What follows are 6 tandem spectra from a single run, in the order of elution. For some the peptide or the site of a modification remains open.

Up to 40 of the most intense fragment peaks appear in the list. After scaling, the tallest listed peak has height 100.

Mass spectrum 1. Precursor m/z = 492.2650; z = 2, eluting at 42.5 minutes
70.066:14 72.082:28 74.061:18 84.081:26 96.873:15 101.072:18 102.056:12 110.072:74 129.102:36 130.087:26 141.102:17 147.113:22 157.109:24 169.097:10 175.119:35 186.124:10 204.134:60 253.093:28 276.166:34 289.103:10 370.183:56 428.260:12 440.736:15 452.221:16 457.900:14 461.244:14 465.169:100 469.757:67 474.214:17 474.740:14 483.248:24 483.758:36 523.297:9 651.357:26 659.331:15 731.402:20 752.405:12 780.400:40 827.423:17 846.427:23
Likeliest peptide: RPPTAQEK(cam) (confidence 55%); RPPTAQE(cam)K (confidence 15%); something unlisted (confidence 30%)
Annotated peaks under the best match:
70.066 14 imm. P
72.082 28 unassigned
74.061 18 imm. T
84.081 26 unassigned
96.873 15 unassigned
101.072 18 imm. Q
102.056 12 imm. E
110.072 74 unassigned
129.102 36 unassigned
130.087 26 unassigned
141.102 17 unassigned
147.113 22 unassigned
157.109 24 unassigned
169.097 10 unassigned
175.119 35 unassigned
186.124 10 y1-H2O+
204.134 60 y1+
253.093 28 unassigned
276.166 34 unassigned
289.103 10 unassigned
370.183 56 unassigned
428.260 12 unassigned
440.736 15 unassigned
452.221 16 unassigned
457.900 14 unassigned
461.244 14 unassigned
465.169 100 unassigned
469.757 67 unassigned
474.214 17 unassigned
474.740 14 unassigned
483.248 24 unassigned
483.758 36 p-NH3++
523.297 9 b5+
651.357 26 b6+
659.331 15 unassigned
731.402 20 unassigned
752.405 12 a7+
780.400 40 b7+
827.423 17 y7+
846.427 23 unassigned

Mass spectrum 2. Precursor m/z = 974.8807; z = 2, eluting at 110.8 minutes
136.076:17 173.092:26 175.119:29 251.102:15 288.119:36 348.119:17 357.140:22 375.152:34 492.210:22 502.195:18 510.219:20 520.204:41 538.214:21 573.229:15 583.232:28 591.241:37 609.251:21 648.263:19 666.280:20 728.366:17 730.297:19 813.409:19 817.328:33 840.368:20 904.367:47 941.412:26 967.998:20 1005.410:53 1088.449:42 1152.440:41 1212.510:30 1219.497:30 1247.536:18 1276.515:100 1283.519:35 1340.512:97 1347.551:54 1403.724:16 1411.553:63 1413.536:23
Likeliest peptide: TADSYAGMM(ox)TSSFNMM(diox)R (confidence 45%); TADSYAGMM(ox)TSSFNM(diox)MR (confidence 45%)
Annotated peaks under the best match:
136.076 17 imm. Y
173.092 26 b2+
175.119 29 y1+
251.102 15 int(SY)
288.119 36 b3+
348.119 17 unassigned
357.140 22 b4-H2O+
375.152 34 b4+
492.210 22 unassigned
502.195 18 unassigned
510.219 20 a5+
520.204 41 b5-H2O+
538.214 21 b5+
573.229 15 unassigned
583.232 28 y4+
591.241 37 b6-H2O+
609.251 21 b6+
648.263 19 b7-H2O+
666.280 20 b7+
728.366 17 unassigned
730.297 19 y5+
813.409 19 unassigned
817.328 33 y6+
840.368 20 unassigned
904.367 47 y7+
941.412 26 unassigned
967.998 20 unassigned
1005.410 53 y8+
1088.449 42 y9-CH4SO+
1152.440 41 y9+
1212.510 30 unassigned
1219.497 30 y10-CH4SO+
1247.536 18 unassigned
1276.515 100 y11-CH4SO+
1283.519 35 unassigned
1340.512 97 y11+
1347.551 54 y12-CH4SO+
1403.724 16 unassigned
1411.553 63 y12+
1413.536 23 unassigned

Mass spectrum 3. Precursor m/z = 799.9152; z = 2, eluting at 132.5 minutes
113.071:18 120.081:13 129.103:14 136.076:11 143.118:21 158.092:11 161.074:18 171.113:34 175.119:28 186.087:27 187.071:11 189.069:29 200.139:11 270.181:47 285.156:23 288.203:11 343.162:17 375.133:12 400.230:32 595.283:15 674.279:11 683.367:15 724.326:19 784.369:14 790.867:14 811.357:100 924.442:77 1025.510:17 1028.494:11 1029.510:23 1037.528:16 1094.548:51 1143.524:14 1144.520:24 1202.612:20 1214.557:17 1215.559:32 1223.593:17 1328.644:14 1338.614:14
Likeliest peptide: AVVIADGSNSPWPQR with an M+2 precursor (confidence 99%)
Annotated peaks:
113.071 18 unassigned
120.081 13 unassigned
129.103 14 unassigned
136.076 11 unassigned
143.118 21 a2+
158.092 11 y1-NH3+
161.074 18 unassigned
171.113 34 b2+
175.119 28 y1+
186.087 27 unassigned
187.071 11 unassigned
189.069 29 unassigned
200.139 11 unassigned
270.181 47 b3+
285.156 23 unassigned
288.203 11 unassigned
343.162 17 unassigned
375.133 12 unassigned
400.230 32 y3+
595.283 15 unassigned
674.279 11 unassigned
683.367 15 y5+
724.326 19 unassigned
784.369 14 unassigned
790.867 14 unassigned
811.357 100 unassigned
924.442 77 unassigned
1025.510 17 unassigned
1028.494 11 y9+
1029.510 23 unassigned
1037.528 16 unassigned
1094.548 51 unassigned
1143.524 14 y10+
1144.520 24 y10+ isotope
1202.612 20 unassigned
1214.557 17 y11+
1215.559 32 y11+ isotope
1223.593 17 unassigned
1328.644 14 unassigned
1338.614 14 unassigned

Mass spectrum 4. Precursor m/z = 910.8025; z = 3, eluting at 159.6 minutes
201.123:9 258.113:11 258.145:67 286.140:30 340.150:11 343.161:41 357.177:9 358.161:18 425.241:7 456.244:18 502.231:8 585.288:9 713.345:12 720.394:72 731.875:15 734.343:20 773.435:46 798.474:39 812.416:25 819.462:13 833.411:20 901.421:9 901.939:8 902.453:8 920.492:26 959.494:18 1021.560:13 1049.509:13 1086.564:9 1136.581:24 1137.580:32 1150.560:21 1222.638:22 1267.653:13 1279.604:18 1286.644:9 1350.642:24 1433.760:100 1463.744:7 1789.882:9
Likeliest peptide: unidentified

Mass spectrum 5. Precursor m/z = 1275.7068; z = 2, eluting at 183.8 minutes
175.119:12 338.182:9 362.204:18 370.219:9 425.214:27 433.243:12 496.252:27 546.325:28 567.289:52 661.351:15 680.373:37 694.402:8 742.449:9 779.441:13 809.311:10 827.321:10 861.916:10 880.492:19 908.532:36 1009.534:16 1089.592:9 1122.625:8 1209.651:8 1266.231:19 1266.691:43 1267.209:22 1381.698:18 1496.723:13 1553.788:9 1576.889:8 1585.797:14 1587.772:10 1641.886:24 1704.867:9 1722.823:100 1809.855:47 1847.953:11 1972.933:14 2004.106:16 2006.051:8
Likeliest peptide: VRNPGAVTLPQGSSLVQAIDLAGGTK with an M+1 precursor (confidence 90%)
Annotated peaks:
175.119 12 unassigned
338.182 9 unassigned
362.204 18 y4+
370.219 9 b3+
425.214 27 unassigned
433.243 12 y5+
496.252 27 unassigned
546.325 28 y6+
567.289 52 unassigned
661.351 15 y7+
680.373 37 y14++
694.402 8 b7+
742.449 9 unassigned
779.441 13 unassigned
809.311 10 unassigned
827.321 10 unassigned
861.916 10 unassigned
880.492 19 unassigned
908.532 36 b9+
1009.534 16 unassigned
1089.592 9 unassigned
1122.625 8 unassigned
1209.651 8 unassigned
1266.231 19 unassigned
1266.691 43 p-NH3++
1267.209 22 unassigned
1381.698 18 unassigned
1496.723 13 unassigned
1553.788 9 unassigned
1576.889 8 b16+
1585.797 14 unassigned
1587.772 10 unassigned
1641.886 24 y17+
1704.867 9 unassigned
1722.823 100 unassigned
1809.855 47 unassigned
1847.953 11 unassigned
1972.933 14 unassigned
2004.106 16 b20+
2006.051 8 unassigned

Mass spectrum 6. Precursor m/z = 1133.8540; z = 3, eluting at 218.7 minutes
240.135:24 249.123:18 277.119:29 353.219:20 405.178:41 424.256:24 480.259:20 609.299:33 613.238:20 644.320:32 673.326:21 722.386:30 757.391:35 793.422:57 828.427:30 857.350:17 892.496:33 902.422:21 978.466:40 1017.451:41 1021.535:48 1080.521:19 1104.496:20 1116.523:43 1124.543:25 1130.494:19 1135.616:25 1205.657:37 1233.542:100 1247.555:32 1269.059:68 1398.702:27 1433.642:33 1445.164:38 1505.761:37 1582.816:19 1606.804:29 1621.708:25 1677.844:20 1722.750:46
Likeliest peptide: VHSEC(cam)PFSSVN(deam)DQYAATGNEALEVAIEAAYR (confidence 60%); VHSEC(cam)PFSSVNDQ(deam)YAATGNEALEVAIEAAYR (confidence 15%); VHSEC(cam)PFSSVNDQYAATGNEALEVAIEAAYR with an M+1 precursor (confidence 10%); something unlisted (confidence 15%)
Annotated peaks under the best match:
240.135 24 unassigned
249.123 18 unassigned
277.119 29 unassigned
353.219 20 unassigned
405.178 41 unassigned
424.256 24 unassigned
480.259 20 y4+
609.299 33 y5+
613.238 20 b5+
644.320 32 unassigned
673.326 21 unassigned
722.386 30 y6+
757.391 35 unassigned
793.422 57 y7+
828.427 30 unassigned
857.350 17 b7+
892.496 33 y8+
902.422 21 unassigned
978.466 40 unassigned
1017.451 41 unassigned
1021.535 48 y9+
1080.521 19 unassigned
1104.496 20 unassigned
1116.523 43 unassigned
1124.543 25 unassigned
1130.494 19 b10+
1135.616 25 unassigned
1205.657 37 y11+
1233.542 100 unassigned
1247.555 32 unassigned
1269.059 68 unassigned
1398.702 27 unassigned
1433.642 33 unassigned
1445.164 38 unassigned
1505.761 37 y14+
1582.816 19 unassigned
1606.804 29 y15+
1621.708 25 unassigned
1677.844 20 y16+
1722.750 46 unassigned

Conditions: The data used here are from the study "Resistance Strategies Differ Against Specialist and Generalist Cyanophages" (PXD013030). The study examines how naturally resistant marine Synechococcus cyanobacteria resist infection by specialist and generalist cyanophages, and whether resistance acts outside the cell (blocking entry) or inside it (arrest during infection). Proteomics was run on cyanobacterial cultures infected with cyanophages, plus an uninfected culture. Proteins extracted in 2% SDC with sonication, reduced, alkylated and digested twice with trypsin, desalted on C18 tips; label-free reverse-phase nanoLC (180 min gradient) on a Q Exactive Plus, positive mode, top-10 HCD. Recorded for this sample: organism: Synechococcus; treatment: cyanophage infection. Digestion enzyme: trypsin. Acquired with HCD fragmentation.